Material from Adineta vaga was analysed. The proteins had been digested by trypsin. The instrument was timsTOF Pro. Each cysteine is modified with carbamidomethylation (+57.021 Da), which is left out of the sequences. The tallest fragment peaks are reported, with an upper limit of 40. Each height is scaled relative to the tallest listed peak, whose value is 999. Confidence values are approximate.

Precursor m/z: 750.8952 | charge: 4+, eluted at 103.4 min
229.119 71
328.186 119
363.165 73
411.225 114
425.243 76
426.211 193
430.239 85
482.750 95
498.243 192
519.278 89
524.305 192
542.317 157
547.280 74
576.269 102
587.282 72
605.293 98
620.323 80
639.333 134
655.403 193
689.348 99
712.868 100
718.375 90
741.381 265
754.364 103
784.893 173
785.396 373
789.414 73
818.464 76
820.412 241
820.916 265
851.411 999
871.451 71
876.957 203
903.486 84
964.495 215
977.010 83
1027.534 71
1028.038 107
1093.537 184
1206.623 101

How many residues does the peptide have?
27 residues in total.

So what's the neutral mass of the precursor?
2999.552 Da, which is the difference m/z − 1.00728 multiplied by 4.

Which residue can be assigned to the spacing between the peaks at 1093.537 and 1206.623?
Measured gap 113.086 versus residue mass 113.084: a match to leucine or isoleucine (L/I).

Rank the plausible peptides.
DLVTLLYETSLLASGFALELPQQHADR - 0.99

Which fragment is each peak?
229.119 is b2 | 328.186 is b3 | 363.165 is internal-ASGF | 411.225 is b4-H2O | 426.211 is y7(2+) | 482.750 is y8(2+) | 498.243 is y4 | 519.278 is internal-LLYE | 524.305 is b5-H2O | 542.317 is b5 | 639.333 is y11(2+) | 655.403 is b6 | 712.868 is y12(2+) | 741.381 is y13(2+) | 754.364 is y6 | 784.893 is y14(2+) | 818.464 is b7 | 820.412 is y15(2+) | 820.916 is y15(2+) M+1 | 851.411 is y7 | 876.957 is y16(2+) | 964.495 is y8 | 977.010 is y18(2+) | 1027.534 is y19(2+) | 1028.038 is y19(2+) M+1 | 1093.537 is y9 | 1206.623 is y10

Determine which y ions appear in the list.
y4, y6, y7, y8, y9, y10, y11, y12, y13, y14, y15, y16, y18 and y19.

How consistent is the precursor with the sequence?
The calculated value is m/z 750.8974, and the resulting error is -2.9 ppm.